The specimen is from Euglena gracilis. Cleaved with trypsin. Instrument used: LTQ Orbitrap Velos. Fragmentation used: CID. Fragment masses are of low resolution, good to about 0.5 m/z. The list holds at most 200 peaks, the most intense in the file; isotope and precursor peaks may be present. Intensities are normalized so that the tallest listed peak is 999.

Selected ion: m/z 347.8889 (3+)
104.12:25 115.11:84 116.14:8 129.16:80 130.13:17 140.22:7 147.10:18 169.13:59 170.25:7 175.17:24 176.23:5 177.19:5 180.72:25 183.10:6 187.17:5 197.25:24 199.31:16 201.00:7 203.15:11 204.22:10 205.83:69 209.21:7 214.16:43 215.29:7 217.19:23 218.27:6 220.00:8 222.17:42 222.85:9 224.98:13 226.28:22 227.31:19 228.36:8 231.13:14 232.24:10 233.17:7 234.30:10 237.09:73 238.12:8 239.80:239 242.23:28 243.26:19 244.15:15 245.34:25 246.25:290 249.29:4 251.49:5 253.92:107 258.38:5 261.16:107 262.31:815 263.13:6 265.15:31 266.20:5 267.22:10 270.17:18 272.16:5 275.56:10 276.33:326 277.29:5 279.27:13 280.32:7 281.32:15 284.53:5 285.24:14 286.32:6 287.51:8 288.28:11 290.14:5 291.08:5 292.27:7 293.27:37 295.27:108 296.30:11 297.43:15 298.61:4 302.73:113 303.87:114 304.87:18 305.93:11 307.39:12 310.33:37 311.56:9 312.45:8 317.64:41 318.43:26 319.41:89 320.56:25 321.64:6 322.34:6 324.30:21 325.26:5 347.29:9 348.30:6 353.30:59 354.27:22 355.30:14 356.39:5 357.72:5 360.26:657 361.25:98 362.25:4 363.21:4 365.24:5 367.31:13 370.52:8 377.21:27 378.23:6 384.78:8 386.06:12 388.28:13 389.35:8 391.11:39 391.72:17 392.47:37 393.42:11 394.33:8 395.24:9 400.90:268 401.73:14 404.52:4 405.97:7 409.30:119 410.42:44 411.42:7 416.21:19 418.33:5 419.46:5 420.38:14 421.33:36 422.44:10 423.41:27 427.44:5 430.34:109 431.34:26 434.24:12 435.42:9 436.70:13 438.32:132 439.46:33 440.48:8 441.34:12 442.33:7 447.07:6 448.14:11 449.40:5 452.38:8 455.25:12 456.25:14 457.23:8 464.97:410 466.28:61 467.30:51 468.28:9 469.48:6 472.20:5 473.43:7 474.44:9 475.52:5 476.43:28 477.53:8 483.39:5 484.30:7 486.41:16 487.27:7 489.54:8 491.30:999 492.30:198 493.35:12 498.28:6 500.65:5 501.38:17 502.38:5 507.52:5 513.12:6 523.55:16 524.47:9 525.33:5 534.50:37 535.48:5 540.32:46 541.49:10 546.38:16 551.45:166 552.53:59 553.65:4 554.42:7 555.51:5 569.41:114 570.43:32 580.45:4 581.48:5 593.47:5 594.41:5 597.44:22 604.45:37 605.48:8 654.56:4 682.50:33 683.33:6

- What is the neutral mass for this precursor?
  Multiplying (m/z − 1.00728) by 3 gives a neutral mass of 1040.645 Da.

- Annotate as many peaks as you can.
  y2: 261.16
y3: 360.26
y4: 491.30
y4 2+: 246.25
y5: 604.45
y5 2+: 302.73
y7 2+: 400.90
y8 2+: 464.97
b2: 242.23
b4: 438.32
b5: 551.45
b5 2+: 276.33
b6: 682.50
y1-H2O: 129.16
immonium M: 104.12
y3 iso1: 361.25
b4 iso1: 439.46
y4 iso1: 492.30
b5 iso1: 552.53
y5 iso1: 605.48
b6 iso1: 683.33

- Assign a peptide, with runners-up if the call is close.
    IKPVLMVNK, firm, 99%

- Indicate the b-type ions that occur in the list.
  b2, b4, b5 and b6.

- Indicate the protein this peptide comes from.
  Elongation factor 2 (EF2, Q9M655), residues 118 to 126.

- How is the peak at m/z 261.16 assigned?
  It is y2 at m/z 261.16: the last 2 residues (NK), charge 1+.